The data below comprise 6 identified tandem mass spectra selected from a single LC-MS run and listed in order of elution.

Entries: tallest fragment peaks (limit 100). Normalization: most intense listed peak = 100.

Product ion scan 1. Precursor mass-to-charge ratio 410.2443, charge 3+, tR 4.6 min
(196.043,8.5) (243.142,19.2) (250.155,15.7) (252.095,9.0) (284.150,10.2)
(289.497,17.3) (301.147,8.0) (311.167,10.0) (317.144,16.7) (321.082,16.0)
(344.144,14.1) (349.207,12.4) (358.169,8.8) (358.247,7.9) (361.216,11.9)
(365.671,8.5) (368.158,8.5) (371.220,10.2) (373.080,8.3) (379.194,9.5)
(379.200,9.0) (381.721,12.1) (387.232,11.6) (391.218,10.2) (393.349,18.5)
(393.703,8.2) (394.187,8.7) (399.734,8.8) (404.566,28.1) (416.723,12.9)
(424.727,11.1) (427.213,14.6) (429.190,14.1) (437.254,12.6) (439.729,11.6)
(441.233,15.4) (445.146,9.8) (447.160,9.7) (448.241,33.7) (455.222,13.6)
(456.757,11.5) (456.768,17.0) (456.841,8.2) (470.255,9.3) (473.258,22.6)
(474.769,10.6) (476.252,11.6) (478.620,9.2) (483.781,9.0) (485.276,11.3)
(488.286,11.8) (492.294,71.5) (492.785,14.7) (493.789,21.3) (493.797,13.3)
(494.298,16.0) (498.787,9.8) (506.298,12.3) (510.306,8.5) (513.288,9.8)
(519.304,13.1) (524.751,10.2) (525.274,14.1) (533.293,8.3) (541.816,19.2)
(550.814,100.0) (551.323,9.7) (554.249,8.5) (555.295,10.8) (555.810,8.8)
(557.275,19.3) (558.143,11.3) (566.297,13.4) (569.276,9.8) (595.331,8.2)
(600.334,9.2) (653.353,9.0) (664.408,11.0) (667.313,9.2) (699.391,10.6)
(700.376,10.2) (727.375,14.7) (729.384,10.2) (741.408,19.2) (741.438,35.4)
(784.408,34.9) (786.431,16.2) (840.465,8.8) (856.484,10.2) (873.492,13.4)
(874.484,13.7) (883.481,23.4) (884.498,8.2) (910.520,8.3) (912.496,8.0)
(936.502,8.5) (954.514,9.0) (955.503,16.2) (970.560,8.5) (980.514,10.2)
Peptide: KNITQRGNVAK [0.99]
Mods: none | Precursor error: +5.1 ppm | Observed mass: 1227.711 Da
Labelled peaks: b2 (243.142); b6²⁺ (371.220); b7-NH3²⁺ (391.218); b7²⁺ (399.734); precursor-NH3³⁺ (404.566); y8²⁺ (437.254); b8-NH3²⁺ (448.241); b8²⁺ (456.757); y9-NH3²⁺ (485.276); y5 (488.286); y9²⁺ (493.789); b9²⁺ (506.298); b10-NH3²⁺ (533.293); b10²⁺ (541.816); y10²⁺ (550.814); b6 (741.438); y8 (873.492); b8 (912.496)

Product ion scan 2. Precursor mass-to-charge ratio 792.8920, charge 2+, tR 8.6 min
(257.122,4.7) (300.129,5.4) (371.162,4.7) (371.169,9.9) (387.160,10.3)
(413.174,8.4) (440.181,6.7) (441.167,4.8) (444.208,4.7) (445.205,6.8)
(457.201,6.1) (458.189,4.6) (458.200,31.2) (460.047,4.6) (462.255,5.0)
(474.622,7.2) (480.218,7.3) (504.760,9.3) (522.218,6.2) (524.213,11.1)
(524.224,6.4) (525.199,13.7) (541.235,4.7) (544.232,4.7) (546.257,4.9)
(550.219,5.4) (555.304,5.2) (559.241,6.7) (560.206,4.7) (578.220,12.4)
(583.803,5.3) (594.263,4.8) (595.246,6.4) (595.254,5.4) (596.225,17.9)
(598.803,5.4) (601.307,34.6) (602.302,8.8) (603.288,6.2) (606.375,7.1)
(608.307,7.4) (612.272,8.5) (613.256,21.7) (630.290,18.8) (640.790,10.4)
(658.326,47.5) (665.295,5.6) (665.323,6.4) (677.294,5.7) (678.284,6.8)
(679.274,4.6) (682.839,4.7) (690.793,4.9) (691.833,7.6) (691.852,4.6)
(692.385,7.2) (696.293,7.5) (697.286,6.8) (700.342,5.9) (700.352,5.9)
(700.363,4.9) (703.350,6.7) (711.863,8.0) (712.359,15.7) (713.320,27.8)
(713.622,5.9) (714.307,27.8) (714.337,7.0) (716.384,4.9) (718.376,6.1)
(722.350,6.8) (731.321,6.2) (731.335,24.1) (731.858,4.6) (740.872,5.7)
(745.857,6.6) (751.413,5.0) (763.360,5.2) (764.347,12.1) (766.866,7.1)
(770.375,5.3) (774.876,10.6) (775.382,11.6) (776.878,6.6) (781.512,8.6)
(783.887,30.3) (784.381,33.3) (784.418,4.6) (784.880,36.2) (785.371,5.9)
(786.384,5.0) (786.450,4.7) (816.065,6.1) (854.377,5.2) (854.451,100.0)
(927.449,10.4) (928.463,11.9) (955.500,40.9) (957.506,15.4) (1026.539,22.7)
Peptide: ANANSTATPVGPRNAGS [0.99]
Mods: none | Precursor error: +2.7 ppm | Observed mass: 1583.769 Da
Labelled peaks: b3 (257.122); int NAN (300.129); b4 (371.169); b5 (458.200); y11-H2O²⁺ (504.760); b6-H2O (541.235); y13-H2O²⁺ (598.803); y6 (601.307); b7-H2O (612.272); b7-NH3 (613.256); b7 (630.290); y7 (658.326); y15-NH3²⁺ (691.833); y15²⁺ (700.352); b15-NH3²⁺ (703.350); b15²⁺ (711.863); b8-H2O (713.320); b8-NH3 (714.307); b8 (731.335); b16-NH3²⁺ (731.858); precursor-H2O²⁺ (783.887); precursor-NH3²⁺ (784.381); precursor-NH3²⁺+i (784.880); y9 (854.451); b10 (927.449); y10 (955.500); y11 (1026.539)

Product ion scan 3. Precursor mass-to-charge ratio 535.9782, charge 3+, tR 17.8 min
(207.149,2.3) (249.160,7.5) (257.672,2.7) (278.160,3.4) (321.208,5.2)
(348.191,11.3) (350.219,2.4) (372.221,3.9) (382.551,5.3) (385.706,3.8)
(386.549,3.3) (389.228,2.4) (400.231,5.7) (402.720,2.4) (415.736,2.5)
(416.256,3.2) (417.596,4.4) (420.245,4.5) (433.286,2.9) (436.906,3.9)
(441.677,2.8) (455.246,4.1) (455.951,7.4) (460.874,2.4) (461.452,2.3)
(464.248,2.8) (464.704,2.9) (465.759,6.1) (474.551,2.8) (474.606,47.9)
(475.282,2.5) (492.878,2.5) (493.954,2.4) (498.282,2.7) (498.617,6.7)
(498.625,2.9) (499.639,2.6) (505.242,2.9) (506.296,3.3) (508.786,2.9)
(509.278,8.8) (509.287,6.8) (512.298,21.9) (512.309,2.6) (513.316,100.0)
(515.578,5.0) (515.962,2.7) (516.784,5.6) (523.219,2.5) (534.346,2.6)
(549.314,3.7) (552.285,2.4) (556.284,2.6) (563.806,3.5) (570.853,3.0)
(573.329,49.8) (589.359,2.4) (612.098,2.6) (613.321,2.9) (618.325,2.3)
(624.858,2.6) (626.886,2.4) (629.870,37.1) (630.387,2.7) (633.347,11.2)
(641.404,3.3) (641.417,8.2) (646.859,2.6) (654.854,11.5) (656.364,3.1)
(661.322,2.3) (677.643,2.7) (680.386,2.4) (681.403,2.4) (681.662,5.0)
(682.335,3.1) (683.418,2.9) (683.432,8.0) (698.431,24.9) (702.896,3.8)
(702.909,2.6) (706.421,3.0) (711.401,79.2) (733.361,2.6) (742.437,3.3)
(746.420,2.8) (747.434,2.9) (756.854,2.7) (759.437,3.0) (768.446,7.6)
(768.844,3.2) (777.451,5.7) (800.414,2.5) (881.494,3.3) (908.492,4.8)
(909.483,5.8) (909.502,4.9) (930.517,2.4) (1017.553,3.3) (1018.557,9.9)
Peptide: ALYIKSTMGKPQRL [0.99]
Mods: none | Precursor error: +3.4 ppm | Observed mass: 1604.913 Da
Labelled peaks: y5²⁺ (321.208); b3 (348.191); b7²⁺ (389.228); y3 (416.256); y11³⁺ (420.245); y8²⁺ (465.759); y12³⁺ (474.606); y9²⁺ (509.278); y13³⁺ (512.298); y4 (513.316); y10²⁺ (573.329); y11²⁺ (629.870); y5 (641.404); y6-NH3 (681.403); y6 (698.431); y12-NH3²⁺ (702.896); y12²⁺ (711.401); b7-H2O (759.437); b7 (777.451); b8 (908.492); b8+i (909.502); y8 (930.517); y9 (1017.553)

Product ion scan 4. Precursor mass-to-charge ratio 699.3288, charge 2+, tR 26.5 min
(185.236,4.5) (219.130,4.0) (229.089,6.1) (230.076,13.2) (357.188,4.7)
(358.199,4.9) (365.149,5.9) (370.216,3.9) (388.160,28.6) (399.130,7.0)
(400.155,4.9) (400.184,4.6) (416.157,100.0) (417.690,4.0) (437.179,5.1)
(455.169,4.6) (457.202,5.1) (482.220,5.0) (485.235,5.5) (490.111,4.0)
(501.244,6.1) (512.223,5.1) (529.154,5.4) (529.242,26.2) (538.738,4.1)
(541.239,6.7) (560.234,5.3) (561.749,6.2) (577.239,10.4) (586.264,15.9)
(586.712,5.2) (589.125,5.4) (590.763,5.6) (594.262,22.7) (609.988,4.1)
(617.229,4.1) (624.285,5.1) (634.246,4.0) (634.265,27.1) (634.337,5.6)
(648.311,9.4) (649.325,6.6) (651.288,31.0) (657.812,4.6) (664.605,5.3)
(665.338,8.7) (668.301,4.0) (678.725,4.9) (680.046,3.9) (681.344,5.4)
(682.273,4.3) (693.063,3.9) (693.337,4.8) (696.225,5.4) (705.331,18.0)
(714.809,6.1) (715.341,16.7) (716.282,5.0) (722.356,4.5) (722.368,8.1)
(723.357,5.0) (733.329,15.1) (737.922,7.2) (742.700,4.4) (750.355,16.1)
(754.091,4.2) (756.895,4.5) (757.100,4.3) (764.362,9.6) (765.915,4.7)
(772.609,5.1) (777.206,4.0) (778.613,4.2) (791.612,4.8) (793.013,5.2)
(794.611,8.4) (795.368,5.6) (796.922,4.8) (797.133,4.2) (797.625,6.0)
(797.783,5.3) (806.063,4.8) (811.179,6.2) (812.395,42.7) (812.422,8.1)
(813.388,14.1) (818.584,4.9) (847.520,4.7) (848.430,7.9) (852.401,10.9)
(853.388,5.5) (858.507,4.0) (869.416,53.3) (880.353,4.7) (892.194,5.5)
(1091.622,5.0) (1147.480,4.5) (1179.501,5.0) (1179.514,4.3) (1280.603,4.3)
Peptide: NDWIGPPNNNGVT [0.99]
Mods: none | Precursor error: +4.2 ppm | Observed mass: 1396.643 Da
Labelled peaks: y2 (219.130); b2 (230.076); a3 (388.160); b3-NH3 (399.130); int NNNG (400.155); b3 (416.157); a4 (501.244); b4-NH3 (512.223); b4 (529.242); b5 (586.264); int PPNNNG (594.262); y7 (715.341); y8-NH3 (795.368); y8 (812.395); y9-NH3 (852.401); y9 (869.416); b11 (1179.514)

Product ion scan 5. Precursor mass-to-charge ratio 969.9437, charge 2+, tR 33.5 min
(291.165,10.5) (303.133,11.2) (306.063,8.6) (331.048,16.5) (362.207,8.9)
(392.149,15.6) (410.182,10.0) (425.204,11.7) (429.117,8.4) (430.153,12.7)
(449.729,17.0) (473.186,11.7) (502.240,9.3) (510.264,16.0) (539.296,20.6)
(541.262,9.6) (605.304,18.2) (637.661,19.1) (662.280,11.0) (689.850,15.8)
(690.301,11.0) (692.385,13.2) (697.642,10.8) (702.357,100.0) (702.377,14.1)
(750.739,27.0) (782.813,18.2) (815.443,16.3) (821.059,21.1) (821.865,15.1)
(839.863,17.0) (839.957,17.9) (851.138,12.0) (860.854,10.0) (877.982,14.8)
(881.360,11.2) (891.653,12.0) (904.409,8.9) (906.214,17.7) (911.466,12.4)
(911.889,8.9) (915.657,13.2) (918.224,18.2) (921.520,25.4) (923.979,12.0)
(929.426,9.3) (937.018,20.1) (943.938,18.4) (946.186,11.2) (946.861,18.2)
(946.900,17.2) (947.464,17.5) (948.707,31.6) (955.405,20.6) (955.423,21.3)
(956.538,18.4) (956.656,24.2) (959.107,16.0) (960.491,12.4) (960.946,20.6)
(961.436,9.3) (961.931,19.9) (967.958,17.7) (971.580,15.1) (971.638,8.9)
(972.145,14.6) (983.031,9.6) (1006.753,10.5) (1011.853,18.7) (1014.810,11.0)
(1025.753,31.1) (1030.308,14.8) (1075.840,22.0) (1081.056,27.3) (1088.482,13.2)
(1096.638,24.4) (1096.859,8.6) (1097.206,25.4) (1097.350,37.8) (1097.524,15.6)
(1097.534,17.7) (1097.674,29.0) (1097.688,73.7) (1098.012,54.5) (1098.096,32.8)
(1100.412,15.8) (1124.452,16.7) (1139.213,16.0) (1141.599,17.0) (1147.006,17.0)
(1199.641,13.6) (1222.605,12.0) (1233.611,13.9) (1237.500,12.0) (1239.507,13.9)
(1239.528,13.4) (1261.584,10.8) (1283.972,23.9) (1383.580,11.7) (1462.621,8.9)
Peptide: LFTDDSDSENLPFRPEG [0.90]
Mods: none | Precursor error: +4.4 ppm | Observed mass: 1937.873 Da
Labelled peaks: b3 (362.207); y5 (605.304); y6 (702.357); y7 (815.443); y15²⁺ (839.863); b8 (881.360); y8-H2O (911.466); precursor-H2O²⁺ (960.946); precursor-NH3²⁺ (961.436); precursor-NH3²⁺+i (961.931); b10 (1124.452)

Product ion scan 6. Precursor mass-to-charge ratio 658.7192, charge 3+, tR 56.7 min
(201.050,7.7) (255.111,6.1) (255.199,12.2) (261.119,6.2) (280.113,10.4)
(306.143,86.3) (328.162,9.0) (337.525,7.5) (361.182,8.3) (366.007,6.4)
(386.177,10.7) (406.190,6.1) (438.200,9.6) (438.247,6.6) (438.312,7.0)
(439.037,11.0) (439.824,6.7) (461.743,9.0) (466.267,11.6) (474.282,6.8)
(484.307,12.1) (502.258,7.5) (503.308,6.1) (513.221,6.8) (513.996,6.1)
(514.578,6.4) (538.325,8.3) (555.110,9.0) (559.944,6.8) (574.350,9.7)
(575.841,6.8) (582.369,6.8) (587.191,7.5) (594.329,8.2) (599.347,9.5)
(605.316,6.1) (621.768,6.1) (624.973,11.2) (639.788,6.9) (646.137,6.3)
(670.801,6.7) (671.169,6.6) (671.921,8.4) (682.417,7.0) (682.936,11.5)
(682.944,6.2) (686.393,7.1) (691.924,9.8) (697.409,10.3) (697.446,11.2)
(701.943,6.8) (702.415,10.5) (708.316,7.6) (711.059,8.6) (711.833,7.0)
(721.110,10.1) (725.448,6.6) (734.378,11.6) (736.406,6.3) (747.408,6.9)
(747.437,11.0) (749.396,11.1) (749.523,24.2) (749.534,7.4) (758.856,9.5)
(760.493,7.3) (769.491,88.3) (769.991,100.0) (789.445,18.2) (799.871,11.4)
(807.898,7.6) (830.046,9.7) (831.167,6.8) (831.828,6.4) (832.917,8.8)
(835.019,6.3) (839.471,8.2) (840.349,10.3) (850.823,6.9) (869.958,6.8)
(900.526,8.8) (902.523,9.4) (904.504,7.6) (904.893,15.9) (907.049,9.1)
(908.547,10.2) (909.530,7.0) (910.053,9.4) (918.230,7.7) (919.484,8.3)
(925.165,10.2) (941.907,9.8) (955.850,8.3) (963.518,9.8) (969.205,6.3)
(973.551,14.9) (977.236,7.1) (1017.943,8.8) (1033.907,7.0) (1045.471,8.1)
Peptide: SAFMPVLKVVLSQASKLGV [0.99]
Mods: none | Precursor error: -1.3 ppm | Observed mass: 1973.136 Da
Labelled peaks: b3 (306.143); y6 (574.350); y7 (702.415); y15-H2O²⁺ (760.493); y15²⁺ (769.491); y15²⁺+i (769.991); y8 (789.445); y16²⁺ (835.019); b17²⁺ (900.526); y9 (902.523); y17²⁺ (908.547); b9 (973.551)

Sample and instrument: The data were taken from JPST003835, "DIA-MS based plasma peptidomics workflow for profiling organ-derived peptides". Sample origin: Mus musculus. Conditions of this sample: material: pancreas; extract: endogenous peptide extract. The peptides under study were measured in the absence of a protease digestion step. Spectrometer: timsTOF HT.